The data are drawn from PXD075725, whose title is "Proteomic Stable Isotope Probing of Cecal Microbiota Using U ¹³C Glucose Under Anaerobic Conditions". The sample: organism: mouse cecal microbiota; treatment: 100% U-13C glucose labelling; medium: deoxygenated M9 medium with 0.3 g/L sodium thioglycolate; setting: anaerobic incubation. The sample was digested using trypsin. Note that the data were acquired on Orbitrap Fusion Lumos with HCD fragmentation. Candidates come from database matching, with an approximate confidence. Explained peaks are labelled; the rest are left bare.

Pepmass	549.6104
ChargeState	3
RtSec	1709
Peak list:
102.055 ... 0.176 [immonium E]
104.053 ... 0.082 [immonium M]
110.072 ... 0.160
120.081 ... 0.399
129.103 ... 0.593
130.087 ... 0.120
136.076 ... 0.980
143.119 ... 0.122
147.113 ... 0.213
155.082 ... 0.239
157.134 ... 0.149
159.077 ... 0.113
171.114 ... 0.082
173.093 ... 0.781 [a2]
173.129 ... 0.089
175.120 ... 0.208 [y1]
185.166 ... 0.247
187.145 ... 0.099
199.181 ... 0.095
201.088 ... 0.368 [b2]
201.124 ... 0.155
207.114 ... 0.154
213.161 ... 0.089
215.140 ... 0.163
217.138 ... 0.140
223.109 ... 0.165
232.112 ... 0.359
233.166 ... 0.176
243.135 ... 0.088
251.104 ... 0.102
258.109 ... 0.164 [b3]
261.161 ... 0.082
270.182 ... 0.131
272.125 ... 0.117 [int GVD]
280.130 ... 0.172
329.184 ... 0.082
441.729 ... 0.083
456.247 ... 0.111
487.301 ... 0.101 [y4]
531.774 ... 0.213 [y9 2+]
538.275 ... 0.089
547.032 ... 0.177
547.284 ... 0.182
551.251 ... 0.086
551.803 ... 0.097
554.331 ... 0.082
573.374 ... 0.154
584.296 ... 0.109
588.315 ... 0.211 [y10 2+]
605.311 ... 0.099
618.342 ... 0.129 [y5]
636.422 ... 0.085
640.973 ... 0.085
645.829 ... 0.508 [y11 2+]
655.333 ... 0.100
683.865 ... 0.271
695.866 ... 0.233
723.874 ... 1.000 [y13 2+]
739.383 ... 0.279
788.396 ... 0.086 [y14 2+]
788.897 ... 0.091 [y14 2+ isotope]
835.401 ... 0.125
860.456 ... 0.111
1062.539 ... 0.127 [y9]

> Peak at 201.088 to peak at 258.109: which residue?
The residue mass of glycine (G) is 57.021, which matches the gap of 57.021.

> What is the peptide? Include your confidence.
AEGVDLSNDKMALQR
Reliability: very strong, 99%
Other possibilities: none close

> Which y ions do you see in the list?
y1, y4, y5, y9, y10, y11, y13 and y14.

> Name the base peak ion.
m/z 723.874 is y13 2+: the last 13 residues (GVDLSNDKMALQR), charge 2+.

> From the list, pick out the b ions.
b2 and b3.

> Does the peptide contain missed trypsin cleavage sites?
1 missed, following K10.